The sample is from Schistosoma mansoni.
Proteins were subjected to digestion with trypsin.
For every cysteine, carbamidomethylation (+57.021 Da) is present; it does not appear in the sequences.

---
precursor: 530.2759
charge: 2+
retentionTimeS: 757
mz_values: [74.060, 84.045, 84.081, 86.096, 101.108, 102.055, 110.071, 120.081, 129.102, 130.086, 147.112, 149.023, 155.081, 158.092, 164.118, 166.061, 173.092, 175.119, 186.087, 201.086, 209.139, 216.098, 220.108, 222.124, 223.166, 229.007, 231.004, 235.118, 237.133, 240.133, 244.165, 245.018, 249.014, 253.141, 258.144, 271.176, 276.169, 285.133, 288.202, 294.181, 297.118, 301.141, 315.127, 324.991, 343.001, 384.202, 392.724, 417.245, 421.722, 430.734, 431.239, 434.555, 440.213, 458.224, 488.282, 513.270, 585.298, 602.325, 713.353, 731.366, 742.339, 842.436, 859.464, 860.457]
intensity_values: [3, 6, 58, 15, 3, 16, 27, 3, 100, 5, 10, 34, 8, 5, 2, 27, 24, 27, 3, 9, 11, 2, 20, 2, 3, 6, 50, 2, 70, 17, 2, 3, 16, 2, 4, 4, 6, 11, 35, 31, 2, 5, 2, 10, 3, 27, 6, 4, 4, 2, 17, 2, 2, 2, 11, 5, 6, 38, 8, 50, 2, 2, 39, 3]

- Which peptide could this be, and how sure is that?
  * AEKENAEIR - confident, 99%

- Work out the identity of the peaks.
  84.081 imm. K-NH3, 731.366 y(6)+, 859.464 y(7)+, 602.325 y(5)+, 288.202 y(2)+, 175.119 y(1)+, 173.092 a(2)+, 102.055 imm. E, 86.096 imm. L/I, 488.282 y(4)+, 201.086 b(2)+, 713.353 y(6)-H2O+, 84.045 imm. E-H2O, 585.298 y(5)-NH3+, 158.092 y(1)-NH3+, 421.722 y(7)-NH3++, 271.176 y(2)-NH3+, 417.245 y(3)+, 101.108 imm. K, 458.224 b(4)+, 315.127 int. ENA, 297.118 int. ENA-H2O, 440.213 b(4)-H2O+, 842.436 y(7)-NH3+

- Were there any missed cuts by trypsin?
  1; cleavage was missed after K3.

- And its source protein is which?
  T-complex protein 1 subunit eta (A0A3Q0KPW4), residues 249 to 257.

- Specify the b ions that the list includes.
  b2 and b4.

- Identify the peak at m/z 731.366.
  What appears at m/z 731.366 is y(6)+, namely the last 6 residues (ENAEIR), charge 1+.